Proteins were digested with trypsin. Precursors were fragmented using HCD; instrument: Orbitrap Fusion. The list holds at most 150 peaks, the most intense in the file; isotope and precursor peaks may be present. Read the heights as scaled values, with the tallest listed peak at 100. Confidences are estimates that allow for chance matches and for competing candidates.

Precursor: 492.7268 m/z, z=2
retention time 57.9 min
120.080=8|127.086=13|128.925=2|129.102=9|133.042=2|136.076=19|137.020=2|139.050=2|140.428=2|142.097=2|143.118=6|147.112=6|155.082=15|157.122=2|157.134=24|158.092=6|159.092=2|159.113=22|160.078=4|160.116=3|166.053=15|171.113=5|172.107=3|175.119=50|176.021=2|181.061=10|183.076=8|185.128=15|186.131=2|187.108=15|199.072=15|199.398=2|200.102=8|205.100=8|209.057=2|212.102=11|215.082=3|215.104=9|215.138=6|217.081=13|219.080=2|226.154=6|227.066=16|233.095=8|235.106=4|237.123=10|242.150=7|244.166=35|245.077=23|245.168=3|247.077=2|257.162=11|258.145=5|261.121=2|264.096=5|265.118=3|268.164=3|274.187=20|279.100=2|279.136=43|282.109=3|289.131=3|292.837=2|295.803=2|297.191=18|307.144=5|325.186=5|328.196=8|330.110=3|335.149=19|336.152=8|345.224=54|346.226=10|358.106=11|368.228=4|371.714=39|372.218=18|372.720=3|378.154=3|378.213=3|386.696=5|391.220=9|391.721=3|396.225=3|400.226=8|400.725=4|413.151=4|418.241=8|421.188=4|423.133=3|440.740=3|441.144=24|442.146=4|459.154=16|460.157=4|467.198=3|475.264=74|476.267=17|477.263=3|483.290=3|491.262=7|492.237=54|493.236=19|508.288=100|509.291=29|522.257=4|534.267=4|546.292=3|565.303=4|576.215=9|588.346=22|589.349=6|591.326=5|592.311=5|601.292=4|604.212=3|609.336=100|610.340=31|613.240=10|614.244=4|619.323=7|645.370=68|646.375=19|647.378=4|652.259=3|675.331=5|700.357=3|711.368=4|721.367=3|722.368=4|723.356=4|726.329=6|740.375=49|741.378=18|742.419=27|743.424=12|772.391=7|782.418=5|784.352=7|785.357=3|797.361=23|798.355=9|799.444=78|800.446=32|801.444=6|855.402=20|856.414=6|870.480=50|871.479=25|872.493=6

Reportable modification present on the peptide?
No, there is none to report.

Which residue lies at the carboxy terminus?
The residue is arginine (R).

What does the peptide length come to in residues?
Residue count: 8.

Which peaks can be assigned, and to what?
175.119 y1 +R, 274.187 y2 +V, 345.224 y3 +A, 508.288 y4 +Y, 609.336 y5 +T, 740.375 y6 +M, 855.402 y7 +D, 245.077 b2 +ED, 158.092 y1-17, 257.162 y2-17, 328.196 y3-17, 591.326 y5-18, 592.311 y5-17, 722.368 y6-18, 723.356 y6-17, 227.066 b2-18, 358.106 b3-18, 459.154 b4-18, 217.081 a2, 336.152 internal-TYA, 467.198 internal-MTYA, 136.076 imm(Y), 346.226 y3 13C, 460.157 b4-18 13C, 509.291 y4 13C, 610.340 y5 13C, 741.378 y6 13C

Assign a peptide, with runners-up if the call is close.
{"EDMTYAVR": "99%"}
Probable co-eluting peptide: IAGPGLGSGVR, charge 2, m/z 492.28; its peaks: 185.128 b2, 242.150 b3, 396.225 b5, 418.241 y4, 475.264 y5, 588.346 y6, 645.370 y7, 742.419 y8, 799.444 y9, 870.480 y10